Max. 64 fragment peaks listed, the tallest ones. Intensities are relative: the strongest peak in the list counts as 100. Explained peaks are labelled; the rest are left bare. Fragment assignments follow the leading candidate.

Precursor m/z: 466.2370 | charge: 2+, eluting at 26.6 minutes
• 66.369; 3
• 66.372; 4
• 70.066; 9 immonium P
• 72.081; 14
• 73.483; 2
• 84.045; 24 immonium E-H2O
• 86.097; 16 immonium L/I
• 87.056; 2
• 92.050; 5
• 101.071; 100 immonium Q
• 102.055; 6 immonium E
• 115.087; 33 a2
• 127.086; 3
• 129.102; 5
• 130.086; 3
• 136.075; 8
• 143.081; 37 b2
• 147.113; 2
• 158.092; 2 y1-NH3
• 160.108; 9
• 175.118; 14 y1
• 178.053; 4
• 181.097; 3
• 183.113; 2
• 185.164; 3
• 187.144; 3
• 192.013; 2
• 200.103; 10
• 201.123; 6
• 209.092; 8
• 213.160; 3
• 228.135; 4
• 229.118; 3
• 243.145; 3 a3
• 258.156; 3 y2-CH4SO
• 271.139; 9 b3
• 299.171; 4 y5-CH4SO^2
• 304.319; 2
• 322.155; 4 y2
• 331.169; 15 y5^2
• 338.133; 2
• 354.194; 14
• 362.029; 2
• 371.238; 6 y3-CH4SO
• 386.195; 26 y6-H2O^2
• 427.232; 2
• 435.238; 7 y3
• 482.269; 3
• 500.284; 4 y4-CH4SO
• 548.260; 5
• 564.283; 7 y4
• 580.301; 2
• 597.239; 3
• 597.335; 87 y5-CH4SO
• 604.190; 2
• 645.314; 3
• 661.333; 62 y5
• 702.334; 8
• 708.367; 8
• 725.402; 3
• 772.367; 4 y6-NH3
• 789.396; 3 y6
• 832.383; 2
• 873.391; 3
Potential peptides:
* AAQPELM(+15.99)R | 0.50
* AAQPEIM(+15.99)R | 0.50
Leucine and isoleucine cannot be told apart here.
Neutral mass: 930.459 Da

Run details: Conditions of this sample: organism: bacterioplankton community (unclassified bacteria); material: seawater, 0.2-3 µm filter fraction (free-living bacteria); setting: coastal North Sea, 1 m depth, spring phytoplankton bloom; time: sampling day 7; time of day: 9 pm (late); fraction: gel slice 20. The digesting enzyme was trypsin. The instrument in this experiment was Q Exactive; ions were fragmented by HCD.